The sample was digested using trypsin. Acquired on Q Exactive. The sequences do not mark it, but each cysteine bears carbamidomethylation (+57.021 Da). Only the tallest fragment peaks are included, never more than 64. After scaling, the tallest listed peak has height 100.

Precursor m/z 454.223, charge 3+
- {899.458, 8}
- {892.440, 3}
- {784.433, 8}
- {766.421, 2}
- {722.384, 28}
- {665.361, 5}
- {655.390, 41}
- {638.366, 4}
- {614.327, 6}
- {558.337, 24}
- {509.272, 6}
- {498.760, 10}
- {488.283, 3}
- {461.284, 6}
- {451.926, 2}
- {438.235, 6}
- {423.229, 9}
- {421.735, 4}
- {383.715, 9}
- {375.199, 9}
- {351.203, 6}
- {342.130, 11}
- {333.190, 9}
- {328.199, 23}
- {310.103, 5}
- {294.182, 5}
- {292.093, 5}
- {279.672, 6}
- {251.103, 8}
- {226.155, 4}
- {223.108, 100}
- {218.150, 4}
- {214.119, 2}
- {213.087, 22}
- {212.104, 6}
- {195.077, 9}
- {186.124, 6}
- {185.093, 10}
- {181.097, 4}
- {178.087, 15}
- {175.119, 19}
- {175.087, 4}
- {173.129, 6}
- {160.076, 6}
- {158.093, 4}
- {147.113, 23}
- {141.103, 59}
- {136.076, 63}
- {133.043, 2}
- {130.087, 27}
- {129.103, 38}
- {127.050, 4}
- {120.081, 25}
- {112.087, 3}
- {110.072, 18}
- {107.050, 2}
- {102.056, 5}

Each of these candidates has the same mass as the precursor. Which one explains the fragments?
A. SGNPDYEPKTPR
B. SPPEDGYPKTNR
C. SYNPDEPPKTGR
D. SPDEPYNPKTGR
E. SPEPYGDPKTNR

Selected: C, SYNPDEPPKTGR. In terms of matched b and y ions, the counts are 1 for A, 2 for B, 11 for C, 6 for D and 2 for E.

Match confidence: 99%
Assignments:
175.119 → y1 +R
333.190 → y3 +TG
461.284 → y4 +K
558.337 → y5 +P
279.672 → y5^2
655.390 → y6 +P
328.199 → y6^2
784.433 → y7 +E
899.458 → y8 +D
498.760 → y9^2 +P
251.103 → b2 +SY
158.093 → y1-NH3
638.366 → y6-NH3
766.421 → y7-H2O
383.715 → y7-H2O^2
223.108 → a2
185.093 → int(PD-CO)
212.104 → int(NP)
213.087 → int(PD)
226.155 → int(PK)
342.130 → int(PDE)
102.056 → immonium E
112.087 → immonium R-NH3
136.076 → immonium Y